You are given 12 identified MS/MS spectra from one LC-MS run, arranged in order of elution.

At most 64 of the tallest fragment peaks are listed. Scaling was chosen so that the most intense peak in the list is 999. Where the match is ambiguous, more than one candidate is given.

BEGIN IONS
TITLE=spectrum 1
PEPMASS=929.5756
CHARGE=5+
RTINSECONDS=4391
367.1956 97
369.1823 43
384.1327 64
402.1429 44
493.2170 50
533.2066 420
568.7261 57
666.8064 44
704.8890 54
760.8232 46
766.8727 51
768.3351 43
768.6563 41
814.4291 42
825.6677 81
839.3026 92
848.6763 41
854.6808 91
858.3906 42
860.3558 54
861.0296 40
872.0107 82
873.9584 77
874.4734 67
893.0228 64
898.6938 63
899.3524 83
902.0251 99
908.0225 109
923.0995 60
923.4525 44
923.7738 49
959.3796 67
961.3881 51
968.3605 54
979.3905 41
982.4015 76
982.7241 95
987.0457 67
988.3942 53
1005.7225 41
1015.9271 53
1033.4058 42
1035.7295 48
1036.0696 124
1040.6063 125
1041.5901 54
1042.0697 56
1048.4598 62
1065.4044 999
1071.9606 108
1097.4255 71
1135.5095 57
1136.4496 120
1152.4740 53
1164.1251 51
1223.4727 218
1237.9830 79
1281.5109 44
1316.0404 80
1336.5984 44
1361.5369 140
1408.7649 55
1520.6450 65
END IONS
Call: RPDFC(+57.02)PFQC(+57.02)PAHSHYELC(+57.02)GDSC(+57.02)PGSC(+57.02)PSLSAPEGC(+57.02)ESAC(+57.02)R via the M+1 peak (90%)
Chemical formula: C189H280N58O66S7; Monoisotopic mass: 4641.8382 Da
Annotated peaks:
b3	369.18
internal SC(+57.02)PG	402.14
y4	493.22
y9++	533.21
y10++	568.73
y14++	760.82
b18+++	768.34
b20+++	825.67
y7	839.30
b21+++	854.68
b14-H2O++	860.36
b22+++	908.02
b24+++	959.38
y18++	961.39
y8	968.36
b25+++	988.39
b8	1048.46
y9	1065.40
b17++	1071.96
y10	1136.45
y11	1223.47
b20++	1237.98
b21++	1281.51
b22++	1361.54
y14	1520.65

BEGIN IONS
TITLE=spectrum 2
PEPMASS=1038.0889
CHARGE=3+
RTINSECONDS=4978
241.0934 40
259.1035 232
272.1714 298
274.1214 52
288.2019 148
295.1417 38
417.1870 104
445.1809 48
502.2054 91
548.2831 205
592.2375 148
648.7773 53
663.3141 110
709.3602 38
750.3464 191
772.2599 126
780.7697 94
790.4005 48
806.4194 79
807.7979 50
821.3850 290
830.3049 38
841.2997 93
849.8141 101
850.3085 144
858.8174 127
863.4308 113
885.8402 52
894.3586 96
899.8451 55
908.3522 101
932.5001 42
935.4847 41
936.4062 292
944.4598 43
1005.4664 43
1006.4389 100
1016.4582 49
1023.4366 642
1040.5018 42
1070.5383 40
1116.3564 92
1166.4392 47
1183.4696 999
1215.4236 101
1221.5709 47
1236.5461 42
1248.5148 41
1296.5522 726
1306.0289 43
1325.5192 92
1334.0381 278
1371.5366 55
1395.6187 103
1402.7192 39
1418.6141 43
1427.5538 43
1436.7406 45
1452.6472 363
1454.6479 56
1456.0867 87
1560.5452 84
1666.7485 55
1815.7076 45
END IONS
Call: NSGWGNNDC(+57.02)SHSEDVGVIC(+57.02)SDASDMELR via the M+1 peak (90%)
Chemical formula: C122H187N39O51S3; Monoisotopic mass: 3110.2400 Da
Annotated peaks:
b3-H2O	241.09
b3	259.10
internal IC(+57.02)	274.12
y2	288.20
a4	417.19
b4	445.18
b5	502.21
y4	548.28
y10++	592.24
y11++	648.78
y5	663.31
y6	750.35
b14-NH3++	772.26
b14++	780.77
y7	821.39
b15++	830.30
b16-H2O++	849.81
b16-NH3++	850.31
b16++	858.82
b17-NH3++	899.85
b17++	908.35
y8	936.41
y9	1023.44
y10-NH3	1166.44
y10	1183.47
y22++	1248.51
y11	1296.55
y24-NH3++	1325.52
y24++	1334.04
y12	1395.62
y13	1452.65
b14	1560.55
y15	1666.75
b17	1815.71

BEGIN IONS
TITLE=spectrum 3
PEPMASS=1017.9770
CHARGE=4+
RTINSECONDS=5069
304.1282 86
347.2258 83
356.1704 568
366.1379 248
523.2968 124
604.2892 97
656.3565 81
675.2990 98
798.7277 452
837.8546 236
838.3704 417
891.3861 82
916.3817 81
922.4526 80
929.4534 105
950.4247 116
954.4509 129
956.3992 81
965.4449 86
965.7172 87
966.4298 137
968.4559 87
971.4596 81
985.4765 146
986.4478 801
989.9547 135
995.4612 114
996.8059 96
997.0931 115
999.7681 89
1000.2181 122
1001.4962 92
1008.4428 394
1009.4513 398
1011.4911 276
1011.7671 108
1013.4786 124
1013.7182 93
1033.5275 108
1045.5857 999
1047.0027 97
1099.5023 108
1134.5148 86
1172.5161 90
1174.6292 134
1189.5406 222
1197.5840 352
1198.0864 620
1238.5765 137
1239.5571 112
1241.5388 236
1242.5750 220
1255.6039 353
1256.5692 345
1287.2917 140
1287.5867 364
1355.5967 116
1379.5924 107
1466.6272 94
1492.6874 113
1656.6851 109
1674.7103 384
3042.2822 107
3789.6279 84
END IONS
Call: AHFFTQGSAHSDTTADPAC(+57.02)HASSSLTAHEPPLLYDLSK via the M+1 peak (90%)
Chemical formula: C177H263N49O60S; Monoisotopic mass: 4066.8756 Da
Annotated peaks:
y3	347.23
b3	356.17
y9++	523.30
b5	604.29
y11++	656.36
y22+++	798.73
b16++	837.85
y28+++	995.46
b29+++	1008.44
p-NH3++++	1013.48
y19++	1033.53
y9	1045.59
y10	1174.63
y22++	1197.58
y22++ iso1	1198.09
y28++	1492.69
b16-H2O	1656.69
b16	1674.71

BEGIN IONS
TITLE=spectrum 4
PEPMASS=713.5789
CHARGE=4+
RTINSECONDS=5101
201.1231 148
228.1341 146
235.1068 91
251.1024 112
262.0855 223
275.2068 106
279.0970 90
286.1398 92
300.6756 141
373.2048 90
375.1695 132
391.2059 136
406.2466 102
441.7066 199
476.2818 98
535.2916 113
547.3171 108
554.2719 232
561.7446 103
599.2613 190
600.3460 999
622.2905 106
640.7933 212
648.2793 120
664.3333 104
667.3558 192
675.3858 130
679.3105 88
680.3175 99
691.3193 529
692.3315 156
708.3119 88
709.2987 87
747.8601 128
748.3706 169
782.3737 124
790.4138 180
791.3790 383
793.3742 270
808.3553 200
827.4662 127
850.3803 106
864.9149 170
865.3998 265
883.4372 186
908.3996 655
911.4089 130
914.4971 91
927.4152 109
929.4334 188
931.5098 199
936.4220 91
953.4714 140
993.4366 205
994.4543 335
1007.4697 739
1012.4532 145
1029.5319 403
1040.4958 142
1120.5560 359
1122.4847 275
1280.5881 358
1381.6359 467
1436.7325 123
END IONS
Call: ADVQAHGEGQEFSITC(+57.02)LVDEEEMKK via the M+1 peak (90%)
Chemical formula: C119H188N32O45S2; Monoisotopic mass: 2849.2848 Da
Annotated peaks:
internal SI	201.12
internal VQ	228.13
internal FS	235.11
internal TC(+57.02)	262.09
y2	275.21
b3	286.14
internal ITC(+57.02)	375.17
y3	406.25
y4	535.29
b11++	561.74
b6	622.29
y10++	640.79
y5	664.33
b7	679.31
b7 iso1	680.32
y11++	691.32
y12++	747.86
y13-H2O++	782.37
y13++	791.38
y6	793.37
b8	808.36
y14++	864.91
y7	908.40
y15++	929.43
b10	993.44
y8	1007.47
y9	1120.56
b11	1122.48
y10	1280.59
y11	1381.64

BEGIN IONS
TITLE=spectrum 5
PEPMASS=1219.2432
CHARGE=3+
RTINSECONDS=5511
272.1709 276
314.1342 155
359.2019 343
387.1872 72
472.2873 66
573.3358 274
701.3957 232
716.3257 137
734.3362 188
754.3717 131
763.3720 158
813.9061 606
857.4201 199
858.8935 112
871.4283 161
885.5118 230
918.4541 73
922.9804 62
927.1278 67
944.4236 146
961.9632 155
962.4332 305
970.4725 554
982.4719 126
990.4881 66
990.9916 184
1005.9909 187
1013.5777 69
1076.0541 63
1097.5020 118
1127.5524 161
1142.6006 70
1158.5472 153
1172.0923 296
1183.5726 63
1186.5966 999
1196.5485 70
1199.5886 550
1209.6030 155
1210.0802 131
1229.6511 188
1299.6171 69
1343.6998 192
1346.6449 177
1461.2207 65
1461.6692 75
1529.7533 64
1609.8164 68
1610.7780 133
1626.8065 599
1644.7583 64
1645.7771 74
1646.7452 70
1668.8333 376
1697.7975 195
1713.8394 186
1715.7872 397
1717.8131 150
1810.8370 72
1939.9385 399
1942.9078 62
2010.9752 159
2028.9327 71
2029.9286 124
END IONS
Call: EKEPSYPMPVQETQAPESPGENSEQALQTLSPR via the M+1 peak (90%)
Chemical formula: C155H244N42O58S; Monoisotopic mass: 3653.7155 Da
Annotated peaks:
y2	272.17
internal EPS	314.13
y3	359.20
b3	387.19
y4	472.29
y5	573.34
y6	701.40
b6-H2O	716.33
b6	734.34
y15++	813.91
y16++	857.42
y8	885.51
b8-H2O	944.42
y18-NH3++	961.96
b8	962.43
y18++	970.47
y19++	1005.99
y9	1013.58
b10	1158.55
y11	1229.65
y12	1343.70
y14	1529.75
y15	1626.81
b14	1644.76
b15-H2O	1697.80
y16	1713.84
b15	1715.79
y18	1939.94
y19	2010.98
b18	2028.93
b18 iso1	2029.93

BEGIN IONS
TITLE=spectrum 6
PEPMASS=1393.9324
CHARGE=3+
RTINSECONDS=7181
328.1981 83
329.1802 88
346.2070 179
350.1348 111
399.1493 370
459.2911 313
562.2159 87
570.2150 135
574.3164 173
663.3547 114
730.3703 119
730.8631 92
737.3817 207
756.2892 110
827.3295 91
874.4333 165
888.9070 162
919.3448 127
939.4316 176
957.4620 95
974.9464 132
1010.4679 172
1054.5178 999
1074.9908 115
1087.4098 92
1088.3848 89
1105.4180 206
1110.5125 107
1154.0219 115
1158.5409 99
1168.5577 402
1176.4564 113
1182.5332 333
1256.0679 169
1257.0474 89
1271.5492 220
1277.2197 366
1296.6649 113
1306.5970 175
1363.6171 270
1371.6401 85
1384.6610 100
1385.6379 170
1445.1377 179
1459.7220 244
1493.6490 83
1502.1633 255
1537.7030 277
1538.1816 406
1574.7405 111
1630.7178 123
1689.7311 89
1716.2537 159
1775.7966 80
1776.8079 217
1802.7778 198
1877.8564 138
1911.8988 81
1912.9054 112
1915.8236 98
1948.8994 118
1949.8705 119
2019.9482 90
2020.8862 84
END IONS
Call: ADYPEGDGNWANYNTFGSAEAATSDDYKNPGYYDIQAK via the M+1 peak (90%)
Chemical formula: C184H252N46O67; Monoisotopic mass: 4177.7726 Da
Annotated peaks:
y3-H2O	328.20
y3-NH3	329.18
y3	346.21
b3	350.13
internal PEGD	399.15
y4	459.29
internal PEGDGN	570.22
y5	574.32
y12++	730.37
y6	737.38
y15++	888.91
b9	919.34
y16++	939.43
y8	957.46
y17++	974.95
y18++	1010.47
y9	1054.52
y19++	1074.99
b10-H2O	1087.41
b10-NH3	1088.38
b10	1105.42
y20++	1110.51
y21++	1154.02
y10	1168.56
b11	1176.46
y22++	1182.53
y23++	1256.07
y35+++	1277.22
y11	1296.66
y24++	1306.60
y25++	1363.62
y26++	1445.14
y12	1459.72
y27-NH3++	1493.65
y27++	1502.16
y28++	1537.70
y13	1574.74
y29++	1630.72
y31++	1716.25
y15	1776.81
y16	1877.86
y17	1948.90
y18	2019.95

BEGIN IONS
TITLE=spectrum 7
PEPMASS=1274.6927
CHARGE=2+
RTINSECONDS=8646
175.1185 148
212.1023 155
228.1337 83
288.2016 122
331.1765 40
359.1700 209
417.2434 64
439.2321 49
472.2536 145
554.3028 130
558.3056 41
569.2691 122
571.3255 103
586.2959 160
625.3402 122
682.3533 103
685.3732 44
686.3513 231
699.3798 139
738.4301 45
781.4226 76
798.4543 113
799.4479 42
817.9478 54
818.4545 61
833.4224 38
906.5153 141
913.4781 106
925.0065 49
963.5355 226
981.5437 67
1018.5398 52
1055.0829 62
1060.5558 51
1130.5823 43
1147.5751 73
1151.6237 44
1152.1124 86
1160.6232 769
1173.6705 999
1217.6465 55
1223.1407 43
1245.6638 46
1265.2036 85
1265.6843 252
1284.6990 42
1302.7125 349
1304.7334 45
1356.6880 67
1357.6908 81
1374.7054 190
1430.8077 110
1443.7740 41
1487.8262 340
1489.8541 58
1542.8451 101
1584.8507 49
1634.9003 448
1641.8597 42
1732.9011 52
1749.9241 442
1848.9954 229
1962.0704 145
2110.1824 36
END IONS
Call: LNPNFLVDFGKEPLGPALAHELR via the M+1 peak (90%)
Chemical formula: C118H183N31O32; Monoisotopic mass: 2546.3645 Da
Annotated peaks:
y1	175.12
internal NP	212.10
b2	228.13
y2	288.20
internal PNF	359.17
y3	417.24
b4	439.23
internal PNFL	472.25
y4	554.30
a5	558.31
b5-NH3	569.27
internal PNFLV	571.33
b5	586.30
y5	625.34
b6-NH3	682.35
internal PNFLVD	686.35
b6	699.38
y6	738.43
b7-NH3	781.42
b7	798.45
y15++	817.95
y15++ iso1	818.45
y8	906.52
b8	913.48
y17++	925.01
y9	963.54
y18++	981.54
y19++	1055.08
b9	1060.56
b21++	1130.58
y21-H2O++	1151.62
y21-NH3++	1152.11
y21++	1160.62
y11	1173.67
y22++	1217.65
b11	1245.66
p-NH3++	1265.68
y12-H2O	1284.70
y12	1302.71
b12-H2O	1356.69
b12-NH3	1357.69
b12	1374.71
y13	1430.81
y14	1487.83
b14	1584.85
y15	1634.90
b15	1641.86
y16-NH3	1732.90
y16	1749.92
y17	1849.00
y18	1962.07

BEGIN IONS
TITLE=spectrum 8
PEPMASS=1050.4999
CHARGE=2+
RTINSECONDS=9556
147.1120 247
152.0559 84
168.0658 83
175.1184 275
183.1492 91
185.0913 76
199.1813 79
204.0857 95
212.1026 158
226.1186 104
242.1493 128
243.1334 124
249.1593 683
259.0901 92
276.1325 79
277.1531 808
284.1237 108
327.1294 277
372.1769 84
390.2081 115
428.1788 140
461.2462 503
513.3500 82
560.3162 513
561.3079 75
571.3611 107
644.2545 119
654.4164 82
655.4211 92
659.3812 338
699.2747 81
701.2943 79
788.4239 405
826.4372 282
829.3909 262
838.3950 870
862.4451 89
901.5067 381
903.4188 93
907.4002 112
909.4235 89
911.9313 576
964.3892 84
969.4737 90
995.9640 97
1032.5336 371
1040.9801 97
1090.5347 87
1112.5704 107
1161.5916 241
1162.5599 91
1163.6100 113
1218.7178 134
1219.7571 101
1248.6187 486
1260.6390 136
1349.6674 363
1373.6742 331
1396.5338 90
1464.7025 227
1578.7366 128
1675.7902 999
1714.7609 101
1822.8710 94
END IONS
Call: IYFPNDTSEMLEVVANTR via the M+1 peak (90%)
Chemical formula: C92H143N23O31S; Monoisotopic mass: 2098.0041 Da
Annotated peaks:
y1	175.12
internal PN	212.10
internal LE	243.13
a2	249.16
b2	277.15
internal PND	327.13
y3	390.21
internal PNDT	428.18
y4	461.25
y5	560.32
internal PNDTSE	644.25
y6	659.38
y7	788.42
y15-H2O++	829.39
y15++	838.40
y8	901.51
y16-NH3++	903.42
y16++	911.93
y10	1161.59
y11	1248.62
y12	1349.67
y13	1464.70
y14	1578.74
y15	1675.79
y16	1822.87

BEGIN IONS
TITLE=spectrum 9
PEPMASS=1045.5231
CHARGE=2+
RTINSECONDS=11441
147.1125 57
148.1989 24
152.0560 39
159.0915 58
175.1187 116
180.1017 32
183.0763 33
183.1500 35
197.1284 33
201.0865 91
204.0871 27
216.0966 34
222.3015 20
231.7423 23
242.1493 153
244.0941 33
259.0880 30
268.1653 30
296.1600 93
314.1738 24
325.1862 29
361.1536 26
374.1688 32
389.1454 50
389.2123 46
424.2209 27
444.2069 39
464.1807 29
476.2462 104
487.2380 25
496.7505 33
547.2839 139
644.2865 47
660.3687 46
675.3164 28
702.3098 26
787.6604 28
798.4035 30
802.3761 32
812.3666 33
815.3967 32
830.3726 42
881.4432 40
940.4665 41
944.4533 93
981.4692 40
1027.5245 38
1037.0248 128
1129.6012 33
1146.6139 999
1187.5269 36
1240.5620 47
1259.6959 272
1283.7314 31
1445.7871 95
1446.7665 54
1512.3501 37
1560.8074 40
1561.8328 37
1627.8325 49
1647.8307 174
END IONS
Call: EALQSDWLPFELLASGGQK via the M+1 peak (90%)
Chemical formula: C95H145N23O30; Monoisotopic mass: 2088.0528 Da
Annotated peaks:
y1	147.11
W immonium	159.09
b2-H2O	183.08
b2	201.09
internal QS	216.10
internal LQ	242.15
b3-H2O	296.16
b3	314.17
internal PFE	374.17
internal SDW	389.15
y4	389.21
b4-H2O	424.22
internal LQSD	444.21
y5	476.25
y6	547.28
b6	644.29
y7	660.37
a7	802.38
b7-H2O	812.37
b7	830.37
y11-NH3	1129.60
y11	1146.61
y12	1259.70
y13	1445.79
y14	1560.81
y15	1647.83

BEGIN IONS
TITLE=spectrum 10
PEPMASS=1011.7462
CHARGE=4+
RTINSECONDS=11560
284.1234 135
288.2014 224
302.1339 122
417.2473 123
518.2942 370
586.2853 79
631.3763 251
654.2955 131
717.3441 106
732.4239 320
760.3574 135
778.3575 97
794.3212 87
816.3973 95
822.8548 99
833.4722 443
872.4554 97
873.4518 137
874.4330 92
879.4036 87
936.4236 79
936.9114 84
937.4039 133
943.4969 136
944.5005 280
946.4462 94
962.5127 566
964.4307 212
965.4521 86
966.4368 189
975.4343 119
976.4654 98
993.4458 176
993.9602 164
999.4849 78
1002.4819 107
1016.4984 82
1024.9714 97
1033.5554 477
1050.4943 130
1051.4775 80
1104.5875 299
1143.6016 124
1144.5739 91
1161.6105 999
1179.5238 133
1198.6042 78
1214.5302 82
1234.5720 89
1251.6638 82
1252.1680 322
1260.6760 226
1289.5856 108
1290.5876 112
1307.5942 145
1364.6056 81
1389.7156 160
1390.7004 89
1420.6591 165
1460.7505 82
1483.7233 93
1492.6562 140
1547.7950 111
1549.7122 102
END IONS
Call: EELDKYWSQQIEESTTVVTTQSAEVGAAETTLTELR via the M+1 peak (90%)
Chemical formula: C173H276N44O67; Monoisotopic mass: 4041.9542 Da
Annotated peaks:
internal AET-H2O	284.12
y2	288.20
internal AET	302.13
y3	417.25
y4	518.29
y5	631.38
b10++	654.30
y6	732.42
b6-H2O	760.36
b6	778.36
y7	833.47
y8-H2O	944.50
b7-H2O	946.45
y8	962.51
b7	964.43
b16-H2O++	975.43
b17-H2O++	1024.97
y9	1033.56
b8	1051.48
y10	1104.59
y11-H2O	1143.60
y11-NH3	1144.57
y11	1161.61
b9	1179.52
y12	1260.68
b10-H2O	1289.59
b10-NH3	1290.59
b10	1307.59
y13	1389.72
b11	1420.66
y14	1460.75
y15	1547.80
b12	1549.71

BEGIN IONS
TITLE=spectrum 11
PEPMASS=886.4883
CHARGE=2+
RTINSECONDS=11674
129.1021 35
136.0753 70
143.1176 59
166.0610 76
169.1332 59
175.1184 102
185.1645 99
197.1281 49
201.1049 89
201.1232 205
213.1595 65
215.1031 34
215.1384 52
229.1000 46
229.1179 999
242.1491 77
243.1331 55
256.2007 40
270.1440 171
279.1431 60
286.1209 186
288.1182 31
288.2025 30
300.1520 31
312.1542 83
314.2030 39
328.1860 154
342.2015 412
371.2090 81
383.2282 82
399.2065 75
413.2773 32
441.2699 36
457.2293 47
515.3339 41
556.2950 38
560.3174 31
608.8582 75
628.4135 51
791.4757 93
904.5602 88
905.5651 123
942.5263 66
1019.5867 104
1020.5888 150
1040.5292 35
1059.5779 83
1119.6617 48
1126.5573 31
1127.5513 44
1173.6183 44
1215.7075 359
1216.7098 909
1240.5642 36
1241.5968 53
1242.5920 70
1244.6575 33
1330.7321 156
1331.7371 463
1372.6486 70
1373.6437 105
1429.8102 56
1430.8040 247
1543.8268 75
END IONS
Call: VEIVDPVDIYLNLLR via the M+1 peak (90%)
Chemical formula: C82H135N19O24; Monoisotopic mass: 1769.9927 Da
Annotated peaks:
Y immonium	136.08
y1	175.12
a2	201.12
b2	229.12
y2	288.20
internal VDP	312.15
a3	314.20
internal IVD	328.19
b3	342.20
a4	413.28
b4	441.27
internal EIVD	457.23
y4	515.33
b5	556.30
y5	628.41
y6	791.48
y7	904.56
y7 iso1	905.57
y8	1019.59
y8 iso1	1020.59
y10	1215.71
y10 iso1	1216.71
y11	1330.73
y11 iso1	1331.74
y12	1429.81
y12 iso1	1430.80

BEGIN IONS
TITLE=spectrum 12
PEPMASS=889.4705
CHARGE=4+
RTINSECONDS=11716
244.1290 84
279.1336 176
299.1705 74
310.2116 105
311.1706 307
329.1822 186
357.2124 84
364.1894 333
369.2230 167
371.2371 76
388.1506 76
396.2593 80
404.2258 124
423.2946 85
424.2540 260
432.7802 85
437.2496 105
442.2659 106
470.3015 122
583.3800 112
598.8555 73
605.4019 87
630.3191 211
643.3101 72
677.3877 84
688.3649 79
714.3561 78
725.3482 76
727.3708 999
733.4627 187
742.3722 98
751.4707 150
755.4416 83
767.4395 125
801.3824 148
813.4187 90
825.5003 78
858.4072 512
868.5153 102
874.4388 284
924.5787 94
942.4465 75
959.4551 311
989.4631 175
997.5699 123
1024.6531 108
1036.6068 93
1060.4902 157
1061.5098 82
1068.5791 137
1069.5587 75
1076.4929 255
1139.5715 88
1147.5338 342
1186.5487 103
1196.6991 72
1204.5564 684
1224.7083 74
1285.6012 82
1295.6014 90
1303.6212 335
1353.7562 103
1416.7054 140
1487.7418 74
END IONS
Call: IQSIPLVIGQFLEAVDQNTAIVGSTTGSNYYVR via the M+1 peak (90%)
Chemical formula: C159H253N41O51; Monoisotopic mass: 3552.8464 Da
Annotated peaks:
internal VGS	244.13
internal IGQ	299.17
internal PLV	310.21
b3-H2O	311.17
b3	329.18
internal IVGS	357.21
internal IPLV	423.29
b4-H2O	424.25
y3	437.25
b4	442.27
y12-H2O++	643.31
y5	714.36
b7-H2O	733.46
b7	751.47
y6	801.38
y7	858.41
y8	959.46
y10	1147.53
y11-H2O	1186.55
b11	1196.70
y11	1204.56
y12-H2O	1285.60
y12	1303.62
y13	1416.71
y14	1487.74

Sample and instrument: The sample was obtained from Homo sapiens. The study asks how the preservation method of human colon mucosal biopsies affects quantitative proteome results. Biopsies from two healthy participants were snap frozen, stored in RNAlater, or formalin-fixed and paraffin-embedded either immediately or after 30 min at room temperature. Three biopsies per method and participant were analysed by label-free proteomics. Recorded for this sample: material: colon mucosal biopsy (sigmoid colon); clinical group: healthy; treatment: RNAlater; time: 0 min before stabilization; method: label-free nanoLC-MS/MS, Q Exactive Plus, positive HCD. The enzyme used for digestion was trypsin. How were the ions fragmented? By HCD.